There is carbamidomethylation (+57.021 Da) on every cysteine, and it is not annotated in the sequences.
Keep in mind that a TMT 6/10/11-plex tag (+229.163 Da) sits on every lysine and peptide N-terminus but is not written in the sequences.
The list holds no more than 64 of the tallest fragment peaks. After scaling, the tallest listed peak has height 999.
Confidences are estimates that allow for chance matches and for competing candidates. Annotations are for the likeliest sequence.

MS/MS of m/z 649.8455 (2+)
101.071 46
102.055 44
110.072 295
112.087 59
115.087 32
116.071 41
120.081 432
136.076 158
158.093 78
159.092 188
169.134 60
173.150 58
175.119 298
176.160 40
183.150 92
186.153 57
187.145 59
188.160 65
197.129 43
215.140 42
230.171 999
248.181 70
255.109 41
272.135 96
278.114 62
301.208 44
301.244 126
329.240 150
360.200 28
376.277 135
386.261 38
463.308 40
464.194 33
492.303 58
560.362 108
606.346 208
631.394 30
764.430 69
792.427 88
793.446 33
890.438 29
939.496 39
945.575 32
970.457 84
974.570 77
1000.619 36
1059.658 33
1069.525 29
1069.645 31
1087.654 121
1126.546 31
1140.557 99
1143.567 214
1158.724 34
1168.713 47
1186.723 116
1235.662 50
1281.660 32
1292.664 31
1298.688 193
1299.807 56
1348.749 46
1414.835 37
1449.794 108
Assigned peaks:
230.171,tag ion
120.081,immonium F
175.119,y1
606.346,b3
1298.688,precursor
159.092,immonium W
136.076,immonium Y
329.240,b1
301.244,a1
272.135,y2-NH3
792.427,b4
970.457,y7
158.093,y1-NH3
764.430,a4
112.087,immonium R-NH3
492.303,b2
939.496,b5
464.194,internal YNW
360.200,y3
Rank 1: VYNWFANR
Confidence in the match: 0.98
Bond coverage: 6 of 7

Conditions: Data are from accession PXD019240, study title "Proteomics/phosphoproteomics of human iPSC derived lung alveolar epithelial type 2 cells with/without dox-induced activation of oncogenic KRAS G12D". The sample was prepared from Homo sapiens. enzyme=trypsin. The data come from Q Exactive HF-X. Processing: isotope clusters collapsed and converted to charge 1; other peaks left as measured.